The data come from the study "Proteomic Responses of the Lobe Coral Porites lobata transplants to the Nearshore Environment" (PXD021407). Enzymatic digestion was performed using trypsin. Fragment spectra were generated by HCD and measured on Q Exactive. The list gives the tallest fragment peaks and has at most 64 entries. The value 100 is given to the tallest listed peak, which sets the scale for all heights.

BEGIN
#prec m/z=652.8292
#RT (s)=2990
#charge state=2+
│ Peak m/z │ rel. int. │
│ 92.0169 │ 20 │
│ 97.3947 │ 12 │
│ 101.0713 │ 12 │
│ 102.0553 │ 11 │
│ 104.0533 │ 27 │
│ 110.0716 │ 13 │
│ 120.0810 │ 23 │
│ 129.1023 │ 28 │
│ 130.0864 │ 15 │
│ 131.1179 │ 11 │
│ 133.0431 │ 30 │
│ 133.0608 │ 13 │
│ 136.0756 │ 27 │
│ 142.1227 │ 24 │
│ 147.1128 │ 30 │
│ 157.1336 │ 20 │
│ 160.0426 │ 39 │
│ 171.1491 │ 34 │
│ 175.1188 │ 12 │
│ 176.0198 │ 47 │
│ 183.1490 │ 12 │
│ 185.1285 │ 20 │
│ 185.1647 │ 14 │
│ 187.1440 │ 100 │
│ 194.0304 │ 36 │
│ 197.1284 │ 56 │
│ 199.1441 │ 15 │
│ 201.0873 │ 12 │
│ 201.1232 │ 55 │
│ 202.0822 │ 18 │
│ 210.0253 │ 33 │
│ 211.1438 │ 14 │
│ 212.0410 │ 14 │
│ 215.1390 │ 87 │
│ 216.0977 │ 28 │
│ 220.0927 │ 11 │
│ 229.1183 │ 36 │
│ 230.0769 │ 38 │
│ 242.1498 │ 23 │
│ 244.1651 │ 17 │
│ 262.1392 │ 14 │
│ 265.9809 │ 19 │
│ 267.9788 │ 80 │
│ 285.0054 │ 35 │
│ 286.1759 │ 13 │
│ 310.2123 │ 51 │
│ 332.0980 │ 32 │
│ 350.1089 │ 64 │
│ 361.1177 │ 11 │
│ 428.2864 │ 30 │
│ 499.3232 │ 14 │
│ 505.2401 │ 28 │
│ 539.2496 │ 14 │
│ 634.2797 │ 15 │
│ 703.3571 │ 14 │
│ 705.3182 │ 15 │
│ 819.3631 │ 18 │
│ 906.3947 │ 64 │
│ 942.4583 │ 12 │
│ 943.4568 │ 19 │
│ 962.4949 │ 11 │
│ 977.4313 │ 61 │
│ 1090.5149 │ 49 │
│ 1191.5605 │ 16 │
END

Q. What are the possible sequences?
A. ITLASNAEGWDK - confident

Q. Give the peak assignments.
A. 187.14 is a2; 215.14 is b2; 906.39 is y8; 977.43 is y9; 197.13 is b2-H2O; 310.21 is b3-H2O; 1090.51 is y10; 147.11 is y1; 505.24 is y4; 129.10 is y1-H2O; 819.36 is y7; 1191.56 is y11; 130.09 is y1-NH3; 634.28 is y5; 705.32 is y6; 262.14 is y2; 286.18 is TLA internal; 102.06 is immonium E

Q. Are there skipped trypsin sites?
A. It has none.